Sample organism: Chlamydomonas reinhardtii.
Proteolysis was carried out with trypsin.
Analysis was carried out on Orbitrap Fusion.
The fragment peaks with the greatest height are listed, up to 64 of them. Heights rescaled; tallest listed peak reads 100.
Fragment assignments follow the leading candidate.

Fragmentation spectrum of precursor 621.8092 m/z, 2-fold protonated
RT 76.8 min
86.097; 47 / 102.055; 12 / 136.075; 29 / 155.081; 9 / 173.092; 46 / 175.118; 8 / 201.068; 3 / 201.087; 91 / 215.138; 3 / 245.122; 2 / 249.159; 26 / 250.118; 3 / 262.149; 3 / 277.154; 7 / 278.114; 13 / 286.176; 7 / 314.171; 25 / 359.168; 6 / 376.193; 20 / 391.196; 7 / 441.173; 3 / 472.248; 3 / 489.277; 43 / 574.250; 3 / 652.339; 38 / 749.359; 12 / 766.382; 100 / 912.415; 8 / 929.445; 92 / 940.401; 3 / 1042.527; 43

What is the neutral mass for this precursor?
Neutral mass: 1241.604 Da; formula: (m/z − 1.00728) × 2.

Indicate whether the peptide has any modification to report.
No, there is none to report.

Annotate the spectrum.
* 175.118 = y1 +R
* 262.149 = y2 +S
* 376.193 = y3 +N
* 489.277 = y4 +I
* 652.339 = y5 +Y
* 766.382 = y6 +N
* 929.445 = y7 +Y
* 1042.527 = y8 +L
* 201.087 = b2 +AE
* 314.171 = b3 +L
* 245.122 = y2-NH3
* 359.168 = y3-NH3
* 472.248 = y4-NH3
* 749.359 = y6-NH3
* 912.415 = y7-NH3
* 574.250 = b5-NH3
* 173.092 = a2
* 286.176 = a3
* 249.159 = int LY-CO
* 250.118 = int YN-CO
* 277.154 = int LY
* 278.114 = int YN
* 391.196 = int LYN
* 441.173 = int YNY
* 86.097 = imm(L/I)
* 102.055 = imm(E)
* 136.075 = imm(Y)

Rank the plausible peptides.
AELYNYINSR
How sure: 99%

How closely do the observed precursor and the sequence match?
Theoretical m/z = 621.8093, thus error = -0.2 ppm.

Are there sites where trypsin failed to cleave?
Missed cleavages: none.